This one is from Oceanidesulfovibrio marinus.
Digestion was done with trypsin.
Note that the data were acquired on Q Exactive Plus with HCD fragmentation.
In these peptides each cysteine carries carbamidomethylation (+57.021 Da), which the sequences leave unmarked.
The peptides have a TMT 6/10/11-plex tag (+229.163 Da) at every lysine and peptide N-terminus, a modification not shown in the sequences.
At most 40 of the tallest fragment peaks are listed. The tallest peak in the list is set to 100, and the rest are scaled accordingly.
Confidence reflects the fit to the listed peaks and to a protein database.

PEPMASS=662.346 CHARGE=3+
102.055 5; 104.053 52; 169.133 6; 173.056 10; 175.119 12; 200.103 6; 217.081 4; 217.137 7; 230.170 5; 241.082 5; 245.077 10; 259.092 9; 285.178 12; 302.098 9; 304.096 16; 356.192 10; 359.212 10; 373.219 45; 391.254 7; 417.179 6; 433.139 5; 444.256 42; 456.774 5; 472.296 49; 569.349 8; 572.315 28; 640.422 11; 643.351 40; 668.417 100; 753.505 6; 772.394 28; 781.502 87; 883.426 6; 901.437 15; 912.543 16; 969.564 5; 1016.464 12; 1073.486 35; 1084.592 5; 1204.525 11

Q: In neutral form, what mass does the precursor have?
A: 1984.016 Da, which is the difference m/z − 1.00728 multiplied by 3.

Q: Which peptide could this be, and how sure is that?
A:
- ELPVLMGDEEAQAPTR (confidence 0.99)

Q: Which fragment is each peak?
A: 668.417 -> b4, 781.502 -> b5, 104.053 -> immonium M, 472.296 -> b2, 373.219 -> y3, 444.256 -> y4, 643.351 -> y6, 1073.486 -> y10, 572.315 -> y5, 772.394 -> y7, 912.543 -> b6, 304.096 -> internal MGD, 901.437 -> y8, 175.119 -> y1, 1016.464 -> y9, 1204.525 -> y11, 640.422 -> a4, 356.192 -> y3-NH3, 173.056 -> internal GD, 359.212 -> b1, 245.077 -> internal DE, 259.092 -> internal EE, 302.098 -> internal GDE, 569.349 -> b3, 753.505 -> a5, 200.103 -> internal AQ, 417.179 -> internal LMGD, 883.426 -> y8-H2O, 230.170 -> intact tag, 102.055 -> immonium E, 1084.592 -> b8, 969.564 -> b7, 241.082 -> internal EE-H2O, 433.139 -> internal MGDE, 217.081 -> internal DE-CO

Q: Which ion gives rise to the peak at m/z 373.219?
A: The peak at m/z 373.219 is y3: the last 3 residues (PTR), charge 1+.

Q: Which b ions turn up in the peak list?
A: b1, b2, b3, b4, b5, b6, b7 and b8.

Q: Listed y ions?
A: y1, y3, y4, y5, y6, y7, y8, y9, y10 and y11.